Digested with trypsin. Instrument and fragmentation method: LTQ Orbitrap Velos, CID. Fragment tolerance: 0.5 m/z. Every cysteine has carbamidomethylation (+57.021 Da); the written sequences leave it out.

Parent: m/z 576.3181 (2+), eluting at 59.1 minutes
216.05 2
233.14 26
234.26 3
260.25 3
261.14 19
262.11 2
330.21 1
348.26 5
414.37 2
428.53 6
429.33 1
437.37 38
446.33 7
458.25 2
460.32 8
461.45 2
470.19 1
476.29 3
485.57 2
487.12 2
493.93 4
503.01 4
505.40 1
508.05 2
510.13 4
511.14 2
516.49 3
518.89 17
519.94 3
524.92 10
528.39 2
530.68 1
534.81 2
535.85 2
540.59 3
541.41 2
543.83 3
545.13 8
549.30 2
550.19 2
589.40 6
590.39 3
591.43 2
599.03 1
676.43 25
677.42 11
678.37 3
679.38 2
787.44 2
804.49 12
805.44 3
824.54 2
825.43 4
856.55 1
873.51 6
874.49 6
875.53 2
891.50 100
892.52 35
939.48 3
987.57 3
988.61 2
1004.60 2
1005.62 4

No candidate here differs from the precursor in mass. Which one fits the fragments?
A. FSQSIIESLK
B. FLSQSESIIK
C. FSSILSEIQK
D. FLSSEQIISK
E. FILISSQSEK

B = FLSQSESIIK. Matched b and y fragment ions: 9 for A, 13 for B, 3 for C, 11 for D and 7 for E.

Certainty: 0.99
Fragment ions: a2 (233.14), y2 (260.25), b2 (261.14), b3 (348.26), y8-H2O++ (437.37), y8++ (446.33), b4-H2O (458.25), y4 (460.32), y4 isotope (461.45), b4 (476.29), y9++ (503.01), y5 (589.40), y6 (676.43), y6 isotope (677.42), y7-NH3 (787.44), y7 (804.49), y7 isotope (805.44), y8-H2O (873.51), y8 (891.50), y9 (1004.60), b9 (1005.62)